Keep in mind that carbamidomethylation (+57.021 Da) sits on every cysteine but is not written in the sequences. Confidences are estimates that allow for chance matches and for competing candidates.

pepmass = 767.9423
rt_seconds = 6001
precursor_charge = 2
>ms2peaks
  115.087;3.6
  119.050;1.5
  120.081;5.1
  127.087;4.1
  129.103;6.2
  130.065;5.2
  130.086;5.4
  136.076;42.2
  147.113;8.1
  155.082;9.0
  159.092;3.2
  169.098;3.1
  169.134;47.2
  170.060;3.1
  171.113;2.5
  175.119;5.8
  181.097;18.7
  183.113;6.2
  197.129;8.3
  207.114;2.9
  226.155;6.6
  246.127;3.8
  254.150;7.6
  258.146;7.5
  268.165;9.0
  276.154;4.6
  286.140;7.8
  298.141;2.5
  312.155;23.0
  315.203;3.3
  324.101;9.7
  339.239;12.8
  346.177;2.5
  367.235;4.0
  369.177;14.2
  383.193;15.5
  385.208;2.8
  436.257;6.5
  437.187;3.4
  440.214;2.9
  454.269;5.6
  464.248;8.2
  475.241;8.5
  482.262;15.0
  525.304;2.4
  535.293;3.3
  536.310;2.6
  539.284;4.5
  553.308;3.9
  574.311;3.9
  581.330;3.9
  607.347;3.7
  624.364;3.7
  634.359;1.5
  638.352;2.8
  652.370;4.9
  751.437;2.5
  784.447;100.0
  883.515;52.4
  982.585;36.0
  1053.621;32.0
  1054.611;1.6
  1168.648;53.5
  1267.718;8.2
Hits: {"LGPVDAVVPLVGGWR": 0.98}
Modified residues: none; Share of listed intensity explained: 73%; Bond coverage: 10 of 14
Matched peaks:
784.447 y7
1168.648 y11
883.515 y8
169.134 int. PV-CO
982.585 y9
1053.621 y10
312.155 int. PVD
383.193 int. PVDA
482.262 b5
369.177 int. GPVD
339.239 a4
268.165 b3
155.082 int. GP
475.241 y4
197.129 int. PV
1267.718 y12
464.248 b5-H2O
286.140 int. VDA
254.150 int. GPV
175.119 y1
454.269 a5
652.370 b7
127.087 int. GP-CO
367.235 b4
581.330 int. PVDAVV
574.311 y5
535.293 b6-H2O
159.092 immonium W
385.208 int. VDAV
751.437 b8
171.113 b2
634.359 y12++

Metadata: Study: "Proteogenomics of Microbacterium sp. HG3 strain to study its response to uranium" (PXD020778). The sample under study is from Microbacterium sp. Recorded for this sample: strain: HG3. Protease for the digest: trypsin. The peptides were measured on Q Exactive HF.